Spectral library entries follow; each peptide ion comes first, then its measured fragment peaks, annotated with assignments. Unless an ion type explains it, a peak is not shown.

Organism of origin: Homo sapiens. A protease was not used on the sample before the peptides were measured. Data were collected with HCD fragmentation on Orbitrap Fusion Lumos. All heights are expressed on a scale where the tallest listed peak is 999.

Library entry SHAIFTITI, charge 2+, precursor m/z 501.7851
114.091 263 (y1-18)
120.081 999 (imm. F)
132.102 615 (y1)
215.139 353 (y2-18)
225.098 278 (b2)
233.149 959 (y2)
296.135 396 (b3)
409.219 391 (b4)
556.290 184 (b5)
639.326 696 (b6-18)
657.336 656 (b6)
752.407 352 (b7-18)
770.421 213 (b7)
Conf.: very strong, 99%

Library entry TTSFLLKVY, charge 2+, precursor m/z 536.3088
120.081 999 (imm. F)
136.076 871 (imm. Y)
175.108 746 (a2)
182.081 555 (y1)
185.092 357 (b2-18)
203.103 510 (b2)
272.124 263 (b3-18)
281.150 168 (y2)
348.192 410 (internal SFL)
355.270 133 (internal LLK)
409.244 448 (y3)
454.339 182 (internal LLKV)
461.276 286 (internal SFLL)
522.330 331 (y4)
532.276 130 (b5-18)
635.413 369 (y5)
782.476 128 (y6)
869.515 421 (y7)
890.532 130 (b8)
Conf.: very strong, 99%

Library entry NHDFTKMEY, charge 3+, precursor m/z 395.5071
110.071 180 (imm. H)
120.081 999 (imm. F)
136.076 963 (imm. Y)
182.081 299 (y1)
212.140 45 (internal TK-18)
230.150 48 (internal TK)
235.083 151 (b2-17)
252.109 241 (b2)
253.093 42 (internal HD)
261.090 42 (internal ME)
293.114 70 (y2-18)
349.126 60 (b3-18)
350.109 105 (b3-17)
367.136 248 (b3)
428.692 43 (b7-18^2)
514.205 113 (b4)
570.258 47 (y4)
597.242 172 (b5-18)
615.252 109 (b5)
Conf.: very strong, 99%

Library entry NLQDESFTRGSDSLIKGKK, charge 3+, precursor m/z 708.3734
120.081 32 (imm. F)
129.102 157 (y1-18)
147.113 37 (y1)
186.124 39 (internal KG)
200.139 728 (a2)
228.134 151 (b2)
242.150 33 (internal LQ)
314.218 43 (y3-18)
332.229 119 (y3)
339.167 32 (b3-17)
356.193 85 (b3)
460.324 55 (y4)
573.409 31 (y5)
632.666 36 (y17^3)
645.381 37 (y12^2)
670.364 39 (y18^3)
718.917 38 (y13^2)
762.431 161 (y14^2)
773.525 96 (y7)
817.948 47 (y15-18^2)
826.952 265 (y15^2)
884.465 648 (y16^2)
939.490 214 (y17-18^2)
939.987 424 (y17-17^2)
948.495 999 (y17^2)
1005.033 33 (y18^2)
Conf.: very strong, 99%